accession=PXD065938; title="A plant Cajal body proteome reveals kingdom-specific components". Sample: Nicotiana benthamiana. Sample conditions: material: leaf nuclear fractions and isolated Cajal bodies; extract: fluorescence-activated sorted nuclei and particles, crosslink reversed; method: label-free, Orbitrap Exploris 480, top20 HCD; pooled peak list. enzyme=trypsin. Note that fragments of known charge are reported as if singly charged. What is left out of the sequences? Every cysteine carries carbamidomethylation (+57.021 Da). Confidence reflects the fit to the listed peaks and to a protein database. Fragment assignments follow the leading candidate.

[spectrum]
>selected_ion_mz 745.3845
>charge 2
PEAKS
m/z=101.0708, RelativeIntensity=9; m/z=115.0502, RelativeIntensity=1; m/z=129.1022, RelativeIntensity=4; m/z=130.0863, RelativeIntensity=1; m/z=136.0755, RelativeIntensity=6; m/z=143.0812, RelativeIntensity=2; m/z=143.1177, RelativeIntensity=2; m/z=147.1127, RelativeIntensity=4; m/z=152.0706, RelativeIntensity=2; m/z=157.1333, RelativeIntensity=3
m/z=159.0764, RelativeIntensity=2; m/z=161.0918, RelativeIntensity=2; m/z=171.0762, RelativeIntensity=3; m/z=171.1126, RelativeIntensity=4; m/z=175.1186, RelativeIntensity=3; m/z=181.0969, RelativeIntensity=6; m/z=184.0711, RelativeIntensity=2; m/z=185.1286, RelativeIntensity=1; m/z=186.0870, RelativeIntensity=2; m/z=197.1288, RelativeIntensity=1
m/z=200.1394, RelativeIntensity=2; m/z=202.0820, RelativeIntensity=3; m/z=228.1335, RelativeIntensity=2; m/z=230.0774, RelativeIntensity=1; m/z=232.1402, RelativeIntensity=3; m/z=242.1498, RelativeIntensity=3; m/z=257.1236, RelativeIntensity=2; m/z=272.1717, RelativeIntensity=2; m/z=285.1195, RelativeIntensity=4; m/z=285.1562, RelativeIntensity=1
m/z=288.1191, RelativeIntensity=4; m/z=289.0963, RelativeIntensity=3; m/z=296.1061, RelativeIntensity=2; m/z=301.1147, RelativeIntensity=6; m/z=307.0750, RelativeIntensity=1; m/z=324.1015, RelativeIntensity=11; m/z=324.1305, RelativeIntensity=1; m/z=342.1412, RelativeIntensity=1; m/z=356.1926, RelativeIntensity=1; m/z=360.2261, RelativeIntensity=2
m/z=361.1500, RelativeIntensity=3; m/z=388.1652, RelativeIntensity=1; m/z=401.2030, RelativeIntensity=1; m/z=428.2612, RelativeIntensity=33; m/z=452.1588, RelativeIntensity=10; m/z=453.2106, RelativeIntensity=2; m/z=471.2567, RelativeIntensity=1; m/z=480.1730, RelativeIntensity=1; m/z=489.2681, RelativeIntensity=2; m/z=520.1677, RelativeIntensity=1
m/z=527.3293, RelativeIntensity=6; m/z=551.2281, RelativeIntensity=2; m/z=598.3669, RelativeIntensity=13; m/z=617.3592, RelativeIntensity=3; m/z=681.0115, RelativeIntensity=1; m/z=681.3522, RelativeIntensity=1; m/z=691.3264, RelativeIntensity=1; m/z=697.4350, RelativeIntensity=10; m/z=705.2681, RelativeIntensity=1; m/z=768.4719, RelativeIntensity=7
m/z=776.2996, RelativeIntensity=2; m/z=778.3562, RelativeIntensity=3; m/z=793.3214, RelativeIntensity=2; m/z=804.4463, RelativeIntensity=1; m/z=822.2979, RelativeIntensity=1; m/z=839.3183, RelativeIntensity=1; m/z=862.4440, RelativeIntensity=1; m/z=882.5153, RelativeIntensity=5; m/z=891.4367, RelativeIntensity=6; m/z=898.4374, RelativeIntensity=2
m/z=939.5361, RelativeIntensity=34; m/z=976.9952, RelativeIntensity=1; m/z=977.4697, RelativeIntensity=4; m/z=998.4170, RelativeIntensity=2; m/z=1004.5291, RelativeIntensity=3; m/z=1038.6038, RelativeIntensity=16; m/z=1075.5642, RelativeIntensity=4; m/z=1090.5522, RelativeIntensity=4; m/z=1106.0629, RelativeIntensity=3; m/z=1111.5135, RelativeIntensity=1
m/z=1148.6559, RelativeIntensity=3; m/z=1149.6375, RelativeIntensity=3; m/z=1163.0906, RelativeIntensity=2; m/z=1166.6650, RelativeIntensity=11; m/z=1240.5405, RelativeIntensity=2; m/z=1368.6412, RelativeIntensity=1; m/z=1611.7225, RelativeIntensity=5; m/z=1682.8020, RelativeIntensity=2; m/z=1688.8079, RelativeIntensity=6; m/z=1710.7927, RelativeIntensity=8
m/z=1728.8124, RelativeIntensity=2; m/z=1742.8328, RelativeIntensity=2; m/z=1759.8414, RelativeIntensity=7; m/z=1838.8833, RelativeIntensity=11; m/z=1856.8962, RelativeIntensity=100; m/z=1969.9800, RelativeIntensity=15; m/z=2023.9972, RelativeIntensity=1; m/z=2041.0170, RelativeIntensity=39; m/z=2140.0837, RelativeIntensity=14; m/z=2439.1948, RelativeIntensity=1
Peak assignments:
imm. Q	101.0708
imm. Y	136.0755
y1	175.1186
y2	232.1402
internal-AVA	242.1498
internal-QVG	285.1562
a2	296.1061
b2	324.1015
internal-NAVA	356.1926
internal-CQV	388.1652
y4	428.2612
b3	452.1588
y5	527.3293
b4	551.2281
y6	598.3669
y7	697.4350
b6-NH3	705.2681
y8	768.4719
b7-NH3	776.2996
b7	793.3214
y9	882.5153
y10	939.5361
y11	1038.6038
y12-NH3	1149.6375
y12	1166.6650
Candidates, best first:
* YCQVGNAVAVPVGR, probability 0.99
PTMs: only the fixed ones | Elemental formula: C64H104N20O19S | Mass error: +2.5 ppm | Bonds covered: 11 of 13